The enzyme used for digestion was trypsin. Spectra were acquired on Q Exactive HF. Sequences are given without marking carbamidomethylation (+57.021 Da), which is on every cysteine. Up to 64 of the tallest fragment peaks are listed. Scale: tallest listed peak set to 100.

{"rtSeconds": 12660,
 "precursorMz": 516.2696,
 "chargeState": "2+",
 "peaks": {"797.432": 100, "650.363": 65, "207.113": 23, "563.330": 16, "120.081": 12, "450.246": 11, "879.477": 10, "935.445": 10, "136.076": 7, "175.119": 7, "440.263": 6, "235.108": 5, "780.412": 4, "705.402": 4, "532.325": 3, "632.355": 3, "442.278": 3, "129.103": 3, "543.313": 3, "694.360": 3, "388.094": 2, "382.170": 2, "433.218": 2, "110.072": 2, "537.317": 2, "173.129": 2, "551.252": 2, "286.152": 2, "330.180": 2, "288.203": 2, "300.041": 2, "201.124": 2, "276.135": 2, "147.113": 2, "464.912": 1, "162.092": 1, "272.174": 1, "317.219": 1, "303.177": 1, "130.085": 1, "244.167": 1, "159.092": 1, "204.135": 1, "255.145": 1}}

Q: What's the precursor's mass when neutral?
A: 1030.525 Da, from (m/z − 1.00728) × 2.

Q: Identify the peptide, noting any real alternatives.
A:
#1 SFFSIFQR - confident

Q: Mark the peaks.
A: 120.081 (imm F); 173.129 (int(SI-CO)); 175.119 (y1); 201.124 (int(SI)); 207.113 (a2); 235.108 (b2); 276.135 (int(FQ)); 286.152 (y2-NH3); 303.177 (y2); 433.218 (y3-NH3); 450.246 (y3); 563.330 (y4); 632.355 (y5-H2O); 650.363 (y5); 780.412 (y6-NH3); 797.432 (y6)

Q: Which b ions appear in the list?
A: b2.

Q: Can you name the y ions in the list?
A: y1, y2, y3, y4, y5 and y6.